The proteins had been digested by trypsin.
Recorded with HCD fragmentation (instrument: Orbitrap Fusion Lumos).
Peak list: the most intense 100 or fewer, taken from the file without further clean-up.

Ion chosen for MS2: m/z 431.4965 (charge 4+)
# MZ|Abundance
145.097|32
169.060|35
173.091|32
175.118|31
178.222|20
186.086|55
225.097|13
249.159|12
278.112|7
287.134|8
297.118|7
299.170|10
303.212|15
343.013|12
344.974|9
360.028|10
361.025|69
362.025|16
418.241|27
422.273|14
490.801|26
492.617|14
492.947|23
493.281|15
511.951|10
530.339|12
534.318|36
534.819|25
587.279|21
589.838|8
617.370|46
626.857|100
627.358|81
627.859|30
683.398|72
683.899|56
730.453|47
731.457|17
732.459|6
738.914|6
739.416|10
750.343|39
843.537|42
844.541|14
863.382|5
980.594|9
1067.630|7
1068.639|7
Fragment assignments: 145.097 = a2 | 173.091 = b2 | 175.118 = y1 | 186.086 = internal-GQ | 225.097 = internal-SH | 287.134 = internal-TGQ | 299.170 = internal-GQL | 303.212 = y2 | 418.241 = y11+++ | 422.273 = y7++ | 490.801 = y8++ | 530.339 = y4 | 534.318 = y9++ | 534.819 = y9++ isotope | 589.838 = y10-NH3++ | 617.370 = y5 | 626.857 = y11++ | 627.358 = y11++ isotope | 627.859 = y11++ 2nd isotope | 683.398 = y12++ | 683.899 = y12++ isotope | 730.453 = y6 | 731.457 = y6 isotope | 732.459 = y6 2nd isotope | 738.914 = y13-NH3++ | 843.537 = y7 | 844.541 = y7 isotope | 980.594 = y8 | 1067.630 = y9 | 1068.639 = y9 isotope
Peptide call: ATGQLGQSHLLSQVKR
Conf.: very high, 99%
Also possible: none found
PTMs: none
Precursor mass error: +1.9 ppm
Matched intensity: 73%